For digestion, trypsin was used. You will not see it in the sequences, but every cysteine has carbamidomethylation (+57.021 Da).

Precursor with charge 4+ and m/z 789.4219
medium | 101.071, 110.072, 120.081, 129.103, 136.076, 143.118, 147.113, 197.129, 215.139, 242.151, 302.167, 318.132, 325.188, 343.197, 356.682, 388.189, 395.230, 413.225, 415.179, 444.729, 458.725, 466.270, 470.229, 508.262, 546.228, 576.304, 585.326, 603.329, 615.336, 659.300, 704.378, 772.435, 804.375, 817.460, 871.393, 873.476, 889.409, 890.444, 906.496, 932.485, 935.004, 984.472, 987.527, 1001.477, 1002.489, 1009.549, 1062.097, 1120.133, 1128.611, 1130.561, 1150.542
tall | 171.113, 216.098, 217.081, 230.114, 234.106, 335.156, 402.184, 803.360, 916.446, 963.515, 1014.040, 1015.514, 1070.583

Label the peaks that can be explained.
147.113 (y1+); 395.230 (y3+); 466.270 (y4+); 603.329 (y5+); 302.167 (y5++); 704.378 (y6+); 817.460 (y7+); 932.485 (y8+); 906.496 (y16++); 935.004 (y17++); 963.515 (y18++); 1014.040 (y19++); 1070.583 (y20++); 1120.133 (y21++); 803.360 (b6+); 402.184 (b6++); 916.446 (b7+); 458.725 (b7++); 1015.514 (b8+); 508.262 (b8++); 1128.611 (b9+); 615.336 (b10++); 129.103 (y1-H2O+); 585.326 (y5-H2O+); 987.527 (a8+); 197.129 (int. LT-H2O); 215.139 (int. LT); 216.098 (int. TGG); 101.071 (Q immonium); 110.072 (H immonium); 120.081 (F immonium)

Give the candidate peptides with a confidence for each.
NFRPQCIVLTGGPMTRPALLDITHAFTK 99%

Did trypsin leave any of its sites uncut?
It has none.